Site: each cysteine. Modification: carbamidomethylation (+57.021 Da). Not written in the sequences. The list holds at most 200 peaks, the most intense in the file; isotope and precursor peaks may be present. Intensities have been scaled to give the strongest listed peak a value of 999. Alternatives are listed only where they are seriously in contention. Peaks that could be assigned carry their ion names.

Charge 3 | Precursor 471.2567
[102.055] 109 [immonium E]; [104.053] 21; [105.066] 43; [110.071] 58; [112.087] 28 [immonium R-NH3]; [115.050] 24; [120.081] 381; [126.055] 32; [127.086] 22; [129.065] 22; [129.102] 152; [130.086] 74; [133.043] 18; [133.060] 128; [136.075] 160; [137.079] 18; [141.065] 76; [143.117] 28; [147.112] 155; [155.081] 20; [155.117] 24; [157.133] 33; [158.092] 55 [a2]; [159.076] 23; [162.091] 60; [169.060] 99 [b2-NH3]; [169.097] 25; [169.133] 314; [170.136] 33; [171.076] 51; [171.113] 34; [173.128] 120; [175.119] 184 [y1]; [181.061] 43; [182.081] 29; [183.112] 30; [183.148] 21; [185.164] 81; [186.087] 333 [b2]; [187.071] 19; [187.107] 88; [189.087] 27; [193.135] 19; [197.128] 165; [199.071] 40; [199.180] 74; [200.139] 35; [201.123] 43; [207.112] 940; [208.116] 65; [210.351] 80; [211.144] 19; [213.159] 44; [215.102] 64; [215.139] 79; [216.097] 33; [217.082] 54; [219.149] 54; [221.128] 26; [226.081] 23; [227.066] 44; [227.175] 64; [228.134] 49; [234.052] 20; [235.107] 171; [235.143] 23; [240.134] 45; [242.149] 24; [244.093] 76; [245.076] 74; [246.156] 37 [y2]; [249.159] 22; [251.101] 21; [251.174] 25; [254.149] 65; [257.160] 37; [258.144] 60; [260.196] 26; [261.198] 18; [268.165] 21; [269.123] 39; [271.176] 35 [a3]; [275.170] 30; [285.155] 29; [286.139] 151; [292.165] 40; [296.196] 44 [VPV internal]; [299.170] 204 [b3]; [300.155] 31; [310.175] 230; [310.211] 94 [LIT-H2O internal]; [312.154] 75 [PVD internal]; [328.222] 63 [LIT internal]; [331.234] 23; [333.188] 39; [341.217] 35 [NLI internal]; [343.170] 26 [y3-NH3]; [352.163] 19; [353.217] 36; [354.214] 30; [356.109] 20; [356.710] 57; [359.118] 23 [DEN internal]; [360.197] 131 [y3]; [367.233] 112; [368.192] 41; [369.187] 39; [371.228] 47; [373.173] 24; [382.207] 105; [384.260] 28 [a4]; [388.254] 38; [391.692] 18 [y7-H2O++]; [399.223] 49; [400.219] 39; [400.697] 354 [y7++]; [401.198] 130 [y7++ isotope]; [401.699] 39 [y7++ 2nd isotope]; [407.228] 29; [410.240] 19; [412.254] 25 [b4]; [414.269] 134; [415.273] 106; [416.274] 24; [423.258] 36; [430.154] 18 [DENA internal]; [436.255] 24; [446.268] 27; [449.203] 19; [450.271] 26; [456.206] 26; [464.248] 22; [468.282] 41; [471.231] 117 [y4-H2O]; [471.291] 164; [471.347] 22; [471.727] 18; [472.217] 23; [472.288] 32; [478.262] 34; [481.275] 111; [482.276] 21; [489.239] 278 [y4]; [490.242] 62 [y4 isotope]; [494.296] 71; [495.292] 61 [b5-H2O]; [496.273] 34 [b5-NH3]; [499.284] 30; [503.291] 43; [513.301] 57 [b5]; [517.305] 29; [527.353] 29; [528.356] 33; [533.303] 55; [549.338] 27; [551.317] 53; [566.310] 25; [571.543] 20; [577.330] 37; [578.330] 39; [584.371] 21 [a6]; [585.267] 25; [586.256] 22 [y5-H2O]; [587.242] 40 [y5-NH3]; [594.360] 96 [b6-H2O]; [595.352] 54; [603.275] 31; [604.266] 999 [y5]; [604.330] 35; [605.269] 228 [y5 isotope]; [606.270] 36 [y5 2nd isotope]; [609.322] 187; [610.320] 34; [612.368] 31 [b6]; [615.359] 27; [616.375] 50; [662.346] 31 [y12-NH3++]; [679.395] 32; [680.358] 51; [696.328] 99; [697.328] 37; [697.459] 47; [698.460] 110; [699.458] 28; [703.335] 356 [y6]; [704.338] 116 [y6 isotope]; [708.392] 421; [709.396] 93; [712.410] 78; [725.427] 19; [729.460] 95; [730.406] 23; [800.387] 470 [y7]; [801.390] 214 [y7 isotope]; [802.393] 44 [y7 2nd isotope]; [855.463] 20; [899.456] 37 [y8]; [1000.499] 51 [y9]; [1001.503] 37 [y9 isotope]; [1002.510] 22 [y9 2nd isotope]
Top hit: ANLITVPVDENAR
Probability correct: 99%
Modified residues: none | Formula: C60H102N18O21 | Mass error: +1.1 ppm | Intensity explained: 37% | Source protein: Uncharacterized protein LOC116287358 isoform X1 (LOC116287358, A0A6P8H366) | Protein positions: 314-326 | Order not shown by the fragments: A1-N2

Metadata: The sample under study is from Actinia fragacea. Experimental condition: material: nematocysts; extract: SDT buffer protein extract, trypsin digest. Enzyme used for proteolysis: trypsin. Data acquired on Q Exactive HF.